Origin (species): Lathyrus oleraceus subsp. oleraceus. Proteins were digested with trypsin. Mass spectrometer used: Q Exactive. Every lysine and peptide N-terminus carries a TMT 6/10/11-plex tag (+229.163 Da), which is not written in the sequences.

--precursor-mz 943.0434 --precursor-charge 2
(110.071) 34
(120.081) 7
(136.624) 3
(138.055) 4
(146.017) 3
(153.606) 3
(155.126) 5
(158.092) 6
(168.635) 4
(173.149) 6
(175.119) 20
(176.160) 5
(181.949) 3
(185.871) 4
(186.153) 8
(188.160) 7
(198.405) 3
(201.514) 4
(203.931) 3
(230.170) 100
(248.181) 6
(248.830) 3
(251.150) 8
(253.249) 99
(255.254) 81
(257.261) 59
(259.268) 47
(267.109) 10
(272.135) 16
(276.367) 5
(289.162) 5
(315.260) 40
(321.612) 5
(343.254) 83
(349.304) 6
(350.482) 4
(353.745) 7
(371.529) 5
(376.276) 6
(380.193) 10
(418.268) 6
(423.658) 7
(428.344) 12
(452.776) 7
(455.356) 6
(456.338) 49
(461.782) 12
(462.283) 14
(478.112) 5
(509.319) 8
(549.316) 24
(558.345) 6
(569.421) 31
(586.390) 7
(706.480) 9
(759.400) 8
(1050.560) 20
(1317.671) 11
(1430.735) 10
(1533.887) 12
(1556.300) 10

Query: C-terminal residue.
Arginine, written R.

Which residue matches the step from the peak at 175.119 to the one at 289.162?
The observed gap, 114.043, agrees with the residue mass of asparagine (N), 114.043.

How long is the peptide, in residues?
Length: 14 residues.

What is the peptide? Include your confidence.
LILHESIATEFLNR, very strong

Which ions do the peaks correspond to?
175.119 → y1
289.162 → y2
549.316 → y4
1050.560 → y9
343.254 → b1
456.338 → b2
569.421 → b3
706.480 → b4
158.092 → y1-NH3
272.135 → y2-NH3
509.319 → b7-H2O++
315.260 → a1
428.344 → a2
380.193 → internal LHE
110.071 → imm H
120.081 → imm F
230.170 → intact tag

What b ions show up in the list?
b1, b2, b3 and b4.

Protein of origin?
Aminoaldehyde dehydrogenase 2, peroxisomal (AMADH2, Q93YB2, Pisum sativum), residues 300 to 313.

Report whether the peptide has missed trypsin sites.
Missed sites: 0.